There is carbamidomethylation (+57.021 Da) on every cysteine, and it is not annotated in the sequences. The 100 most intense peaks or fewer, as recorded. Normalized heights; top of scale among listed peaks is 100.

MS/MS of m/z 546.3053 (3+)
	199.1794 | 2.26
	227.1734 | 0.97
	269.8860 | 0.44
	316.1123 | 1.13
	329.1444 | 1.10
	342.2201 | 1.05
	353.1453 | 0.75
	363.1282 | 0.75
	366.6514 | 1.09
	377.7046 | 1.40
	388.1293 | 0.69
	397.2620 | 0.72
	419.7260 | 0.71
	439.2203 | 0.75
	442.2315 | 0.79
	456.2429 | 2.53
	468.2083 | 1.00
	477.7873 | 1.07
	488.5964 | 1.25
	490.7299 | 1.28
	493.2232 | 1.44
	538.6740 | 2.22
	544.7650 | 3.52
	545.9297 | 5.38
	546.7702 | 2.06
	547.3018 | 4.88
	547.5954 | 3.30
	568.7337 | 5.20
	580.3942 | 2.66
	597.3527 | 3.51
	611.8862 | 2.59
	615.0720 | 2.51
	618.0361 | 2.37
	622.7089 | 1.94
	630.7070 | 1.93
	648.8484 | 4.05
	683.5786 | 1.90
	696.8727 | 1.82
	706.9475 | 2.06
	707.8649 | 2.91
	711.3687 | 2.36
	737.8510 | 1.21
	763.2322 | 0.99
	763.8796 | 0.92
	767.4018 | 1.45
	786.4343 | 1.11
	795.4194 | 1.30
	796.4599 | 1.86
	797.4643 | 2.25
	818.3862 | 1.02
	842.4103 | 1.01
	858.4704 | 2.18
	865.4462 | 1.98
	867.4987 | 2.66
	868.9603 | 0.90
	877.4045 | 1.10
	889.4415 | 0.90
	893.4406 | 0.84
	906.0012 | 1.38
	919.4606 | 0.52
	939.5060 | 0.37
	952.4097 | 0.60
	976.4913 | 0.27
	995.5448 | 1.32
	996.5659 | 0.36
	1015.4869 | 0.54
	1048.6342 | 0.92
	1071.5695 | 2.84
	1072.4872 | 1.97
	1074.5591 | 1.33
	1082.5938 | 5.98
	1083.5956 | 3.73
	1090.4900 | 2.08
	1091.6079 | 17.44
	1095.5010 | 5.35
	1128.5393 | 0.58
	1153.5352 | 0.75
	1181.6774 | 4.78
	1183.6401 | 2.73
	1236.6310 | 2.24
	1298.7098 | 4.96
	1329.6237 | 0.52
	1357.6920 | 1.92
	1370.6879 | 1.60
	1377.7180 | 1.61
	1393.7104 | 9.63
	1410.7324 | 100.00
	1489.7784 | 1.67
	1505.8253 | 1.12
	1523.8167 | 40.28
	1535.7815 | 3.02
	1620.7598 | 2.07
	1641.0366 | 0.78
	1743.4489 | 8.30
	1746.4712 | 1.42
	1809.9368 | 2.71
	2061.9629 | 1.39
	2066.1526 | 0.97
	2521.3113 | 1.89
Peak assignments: a2 199.1794, b2 227.1734, internal NDV 329.1444, y3 397.2620, b4-17 439.2203, internal LNDV 442.2315, b4 456.2429, y11(2+) 648.8484, y12-18(2+) 696.8727, y6 796.4599, y7 867.4987, y8 995.5448, y9 1082.5938, y9 isotope 1083.5956, y10 1181.6774, b12 1377.7180, y12-17 1393.7104, y12 1410.7324, y13-18 1505.8253, y13 1523.8167
First choice: ILNDVSQAK[+72.0211]AQHLK [60%]; or ILNDVSQAKAQHLK[+72.0211] [10%]
The peaks do not settle the modification site.
Neutral mass: 1635.894 Da

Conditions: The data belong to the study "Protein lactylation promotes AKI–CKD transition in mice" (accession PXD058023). The sample was prepared from Mus musculus. Sample details: material: kidney. Digestion protease: trypsin. Instrument = timsTOF Pro. Where isotope peaks gave a fragment's charge, it was converted to its singly charged m/z.